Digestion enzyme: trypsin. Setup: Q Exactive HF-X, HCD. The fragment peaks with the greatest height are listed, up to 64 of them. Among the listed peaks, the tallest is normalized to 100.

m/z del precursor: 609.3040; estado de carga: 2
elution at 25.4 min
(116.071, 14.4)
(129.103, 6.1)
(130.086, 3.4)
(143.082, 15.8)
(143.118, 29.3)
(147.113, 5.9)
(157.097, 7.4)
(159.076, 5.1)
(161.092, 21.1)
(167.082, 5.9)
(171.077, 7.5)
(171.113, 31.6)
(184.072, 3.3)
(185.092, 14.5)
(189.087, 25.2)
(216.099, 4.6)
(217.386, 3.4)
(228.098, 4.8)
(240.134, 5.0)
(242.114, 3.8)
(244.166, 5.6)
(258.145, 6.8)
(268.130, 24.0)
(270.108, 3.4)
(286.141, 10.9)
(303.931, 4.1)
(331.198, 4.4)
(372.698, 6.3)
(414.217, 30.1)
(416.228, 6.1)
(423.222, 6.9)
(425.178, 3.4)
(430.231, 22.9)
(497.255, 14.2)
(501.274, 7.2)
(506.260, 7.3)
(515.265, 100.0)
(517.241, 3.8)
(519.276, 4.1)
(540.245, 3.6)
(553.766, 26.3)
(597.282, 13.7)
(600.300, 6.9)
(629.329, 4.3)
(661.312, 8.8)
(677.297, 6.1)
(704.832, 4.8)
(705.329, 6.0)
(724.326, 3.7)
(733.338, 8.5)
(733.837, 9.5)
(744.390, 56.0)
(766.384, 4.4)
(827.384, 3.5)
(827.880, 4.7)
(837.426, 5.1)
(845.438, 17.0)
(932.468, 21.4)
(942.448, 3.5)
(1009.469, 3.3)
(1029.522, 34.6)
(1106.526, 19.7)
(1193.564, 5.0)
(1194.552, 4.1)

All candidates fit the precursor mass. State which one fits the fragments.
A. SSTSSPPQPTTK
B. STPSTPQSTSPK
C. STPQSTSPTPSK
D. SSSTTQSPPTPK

Answer: B
Compare the matched b and y ions: 1 for A, 13 for B, 7 for C and 2 for D.

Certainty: 99%
Peaks accounted for:
129.103 → y1-H2O
130.086 → y1-NH3
147.113 → y1
157.097 → PS-CO internal
161.092 → a2
167.082 → PS-H2O internal
171.077 → b2-H2O
185.092 → PS internal
189.087 → b2
216.099 → QS internal
244.166 → y2
258.145 → a3
268.130 → b3-H2O
286.141 → b3
331.198 → y3
372.698 → y7²⁺
414.217 → y8-H2O²⁺
423.222 → y8²⁺
506.260 → y10-H2O²⁺
515.265 → y10²⁺
519.276 → y5
600.300 → parent-H2O²⁺
629.329 → y6-H2O
744.390 → y7
845.438 → y8
932.468 → y9
1029.522 → y10